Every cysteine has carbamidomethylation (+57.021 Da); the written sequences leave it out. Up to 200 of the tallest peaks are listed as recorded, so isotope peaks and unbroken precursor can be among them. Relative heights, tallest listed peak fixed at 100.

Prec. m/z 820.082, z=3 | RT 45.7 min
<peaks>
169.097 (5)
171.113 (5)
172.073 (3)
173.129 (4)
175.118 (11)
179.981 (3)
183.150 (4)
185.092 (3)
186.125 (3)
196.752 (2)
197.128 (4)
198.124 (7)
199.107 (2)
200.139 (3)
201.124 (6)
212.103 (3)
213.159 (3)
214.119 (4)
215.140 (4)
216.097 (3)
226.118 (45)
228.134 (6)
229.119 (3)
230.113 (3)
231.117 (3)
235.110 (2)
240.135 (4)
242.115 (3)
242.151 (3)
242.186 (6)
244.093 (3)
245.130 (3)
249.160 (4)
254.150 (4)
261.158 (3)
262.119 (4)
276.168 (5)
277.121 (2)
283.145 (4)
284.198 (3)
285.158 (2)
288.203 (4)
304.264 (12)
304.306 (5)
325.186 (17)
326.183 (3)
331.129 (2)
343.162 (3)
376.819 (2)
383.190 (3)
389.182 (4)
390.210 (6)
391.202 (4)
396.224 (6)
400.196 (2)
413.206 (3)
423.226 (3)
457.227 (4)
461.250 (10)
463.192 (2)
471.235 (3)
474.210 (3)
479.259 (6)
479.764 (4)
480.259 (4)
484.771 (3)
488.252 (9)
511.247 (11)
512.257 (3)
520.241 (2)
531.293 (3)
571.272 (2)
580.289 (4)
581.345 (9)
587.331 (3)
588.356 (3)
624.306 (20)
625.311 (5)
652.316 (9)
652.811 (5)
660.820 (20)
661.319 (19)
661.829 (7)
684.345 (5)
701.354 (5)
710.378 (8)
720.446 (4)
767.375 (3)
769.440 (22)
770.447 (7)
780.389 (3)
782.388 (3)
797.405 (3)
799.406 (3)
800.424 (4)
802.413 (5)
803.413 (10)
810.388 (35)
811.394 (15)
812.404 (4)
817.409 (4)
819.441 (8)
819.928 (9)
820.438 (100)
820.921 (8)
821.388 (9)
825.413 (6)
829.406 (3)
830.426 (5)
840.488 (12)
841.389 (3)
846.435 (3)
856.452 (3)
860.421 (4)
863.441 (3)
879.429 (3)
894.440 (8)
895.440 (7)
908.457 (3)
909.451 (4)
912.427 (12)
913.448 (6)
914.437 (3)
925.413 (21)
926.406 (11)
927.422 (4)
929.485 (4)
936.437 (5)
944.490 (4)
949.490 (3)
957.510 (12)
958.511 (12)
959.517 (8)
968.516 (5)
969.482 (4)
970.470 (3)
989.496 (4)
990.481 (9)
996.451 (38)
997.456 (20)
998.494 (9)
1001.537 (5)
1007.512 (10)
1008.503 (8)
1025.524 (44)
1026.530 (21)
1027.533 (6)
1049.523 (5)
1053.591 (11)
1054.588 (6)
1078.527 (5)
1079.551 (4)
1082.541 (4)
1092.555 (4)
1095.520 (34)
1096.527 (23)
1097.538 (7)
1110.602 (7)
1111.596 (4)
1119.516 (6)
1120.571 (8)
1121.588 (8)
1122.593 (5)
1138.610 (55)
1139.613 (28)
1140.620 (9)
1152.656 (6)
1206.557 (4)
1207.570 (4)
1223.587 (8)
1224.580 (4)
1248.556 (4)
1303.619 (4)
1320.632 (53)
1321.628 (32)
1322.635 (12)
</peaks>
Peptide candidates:
1. KGNPALEDSLIPQVADWYANTR (0.99)
Modified residues: none
Calculated mass: 2457.2288 Da
Explained intensity: 55%
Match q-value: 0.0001
From protein: DNA helicase (TGGT1_237220, S7UQY5)
Precursor neutral mass: 2457.224 Da
Residues whose order the peaks leave open: K1-G2, N3-L6
Marked peaks:
| m/z | ion |
|---|---|
| 175.118 | y1 +R |
| 276.168 | y2 +T |
| 390.210 | y3 +N |
| 461.250 | y4 +A |
| 624.306 | y5 +Y |
| 810.388 | y6 +W |
| 925.413 | y7 +D |
| 996.451 | y8 +A |
| 1095.520 | y9 +V |
| 1223.587 | y10 +Q |
| 1320.632 | y11 +P |
| 660.820 | y11 2+ |
| 817.409 | y14 2+ +SLI |
| 186.125 | b2 +KG |
| 581.345 | b6 |
| 710.378 | b7 +E |
| 825.413 | b8 +D |
| 413.206 | b8 2+ |
| 912.427 | b9 +S |
| 1025.524 | b10 +L |
| 1138.610 | b11 +I |
| 1206.557 | y10-NH3 |
| 1303.619 | y11-NH3 |
| 652.316 | y11-NH3 2+ |
| 169.097 | b2-NH3 |
| 283.145 | b3-NH3 |
| 226.118 | b5-NH3 2+ |
| 894.440 | b9-H2O |
| 1007.512 | b10-H2O |
| 1121.588 | b11-NH3 |
| 909.451 | b17-NH3 2+ |
| 990.481 | b18-H2O 2+ |
| 171.113 | internal VA |
| 172.073 | internal GN |
| 173.129 | internal SL-CO |
| 200.139 | internal QV-CO |
| 201.124 | internal SL |
| 212.103 | internal NP |
| 216.097 | internal NT |
| 228.134 | internal QV |
| 325.186 | internal PQV |
| 396.224 | internal NPAL |
| 511.247 | internal PQVAD |
| 625.311 | y5 M+1 |
| 661.319 | y11 2+ M+1 |
| 811.394 | y6 M+1 |
| 812.404 | y6 M+2 |
| 895.440 | b9-H2O M+1 |
| 997.456 | y8 M+1 |
| 1026.530 | b10 M+1 |
| 1027.533 | b10 M+2 |
| 1096.527 | y9 M+1 |
| 1097.538 | y9 M+2 |
| 1122.593 | b11-NH3 M+1 |
| 1139.613 | b11 M+1 |
| 1140.620 | b11 M+2 |
| 1207.570 | y10-NH3 M+1 |
| 1224.580 | y10 M+1 |
| 1321.628 | y11 M+1 |
| 1322.635 | y11 M+2 |

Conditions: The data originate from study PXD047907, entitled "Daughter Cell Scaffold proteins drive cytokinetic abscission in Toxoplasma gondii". Organism of origin: Toxoplasma gondii GT1. Recorded for this sample: material: tachyzoites. Proteins were digested with trypsin. These spectra were measured on Q Exactive.